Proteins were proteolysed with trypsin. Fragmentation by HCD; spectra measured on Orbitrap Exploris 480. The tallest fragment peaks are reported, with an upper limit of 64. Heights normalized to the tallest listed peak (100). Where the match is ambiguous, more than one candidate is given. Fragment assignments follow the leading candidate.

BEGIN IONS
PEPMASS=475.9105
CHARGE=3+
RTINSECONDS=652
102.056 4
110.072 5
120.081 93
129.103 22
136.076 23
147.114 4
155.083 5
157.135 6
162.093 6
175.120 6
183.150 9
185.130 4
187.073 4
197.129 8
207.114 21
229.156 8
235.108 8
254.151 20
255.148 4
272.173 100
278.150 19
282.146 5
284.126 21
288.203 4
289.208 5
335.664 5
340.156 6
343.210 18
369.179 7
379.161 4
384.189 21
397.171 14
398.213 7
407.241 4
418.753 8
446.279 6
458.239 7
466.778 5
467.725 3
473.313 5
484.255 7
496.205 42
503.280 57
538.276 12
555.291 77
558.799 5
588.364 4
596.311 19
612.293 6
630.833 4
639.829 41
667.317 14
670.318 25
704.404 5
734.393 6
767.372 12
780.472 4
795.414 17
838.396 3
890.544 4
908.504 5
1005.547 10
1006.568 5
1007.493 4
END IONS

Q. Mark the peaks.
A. 175.120 [y1 +R], 272.173 [y2 +P], 538.276 [y4 +HE], 667.317 [y5 +E], 795.414 [y6 +K], 398.213 [y6++], 908.504 [y7 +I], 1005.547 [y8 +P], 503.280 [y8++], 596.311 [y10++ +GE], 639.829 [y11++ +S], 235.108 [b2 +FS], 255.148 [y2-NH3], 384.189 [y3-NH3], 558.799 [y9-H2O++], 1007.493 [b9-H2O], 207.114 [a2], 187.073 [GE internal], 284.126 [GEP internal], 102.056 [imm. E], 110.072 [imm. H], 120.081 [imm. F]

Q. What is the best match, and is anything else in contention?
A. FSGEPIKEHEPR
Estimated confidence: near certain

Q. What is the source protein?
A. Methylenetetrahydrofolate reductase (SAMN02745219_00964, A0A1M6DLP4, Desulfofundulus thermosubterraneus), residues 145 to 156.

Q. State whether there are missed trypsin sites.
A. Yes; the enzyme missed 1, after K7.

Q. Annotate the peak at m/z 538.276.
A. m/z 538.276 is y4: the last 4 residues (HEPR), charge 1+.